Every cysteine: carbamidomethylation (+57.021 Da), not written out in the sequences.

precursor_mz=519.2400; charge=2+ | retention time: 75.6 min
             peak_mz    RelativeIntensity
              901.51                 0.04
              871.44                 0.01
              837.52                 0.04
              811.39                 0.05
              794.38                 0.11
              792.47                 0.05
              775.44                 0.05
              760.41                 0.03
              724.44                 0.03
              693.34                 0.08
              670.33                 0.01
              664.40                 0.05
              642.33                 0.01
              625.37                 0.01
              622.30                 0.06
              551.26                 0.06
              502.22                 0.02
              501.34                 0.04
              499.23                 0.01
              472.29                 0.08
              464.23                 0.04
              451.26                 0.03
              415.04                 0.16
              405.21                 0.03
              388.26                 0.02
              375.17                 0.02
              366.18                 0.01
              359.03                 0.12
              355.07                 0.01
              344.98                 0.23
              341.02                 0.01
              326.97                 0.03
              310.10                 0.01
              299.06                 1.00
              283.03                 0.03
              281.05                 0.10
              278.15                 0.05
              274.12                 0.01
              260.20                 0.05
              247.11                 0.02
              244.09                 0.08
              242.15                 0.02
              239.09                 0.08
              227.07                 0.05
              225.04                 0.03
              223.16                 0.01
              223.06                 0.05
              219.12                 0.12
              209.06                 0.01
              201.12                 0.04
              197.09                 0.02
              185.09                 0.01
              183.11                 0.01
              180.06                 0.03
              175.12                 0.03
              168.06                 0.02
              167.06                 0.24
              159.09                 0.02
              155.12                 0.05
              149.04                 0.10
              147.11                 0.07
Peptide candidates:
* DQTAASWMK, 99%
Modifications: none
Monoisotopic mass: 1036.4648 Da
Cleavages seen: 7 of 8
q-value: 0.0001
Protein match: beta-lactamase (B9G79_03295, A0A1Z3N5C4)
Organism: Bdellovibrio bacteriovorus
Order not shown by the fragments: D1-Q2
Marked peaks: y(1) (147.11), y(2) (278.15), y(3) (464.23), y(4) (551.26), y(5) (622.30), y(6) (693.34), y(7) (794.38), b(2) (244.09), b(2)-NH3 (227.07), Imm-W (159.09)

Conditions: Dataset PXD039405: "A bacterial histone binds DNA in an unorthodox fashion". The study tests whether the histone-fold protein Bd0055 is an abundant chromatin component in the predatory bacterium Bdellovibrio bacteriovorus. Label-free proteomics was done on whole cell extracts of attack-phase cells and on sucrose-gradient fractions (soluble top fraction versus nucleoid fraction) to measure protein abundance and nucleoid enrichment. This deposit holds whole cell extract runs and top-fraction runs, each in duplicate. The sample: organism: Bdellovibrio bacteriovorus; material: cells; extract: whole cell extract; method: Q Exactive, HCD, 120 min gradient. Proteolysis was carried out with trypsin. The fragmentation method was HCD.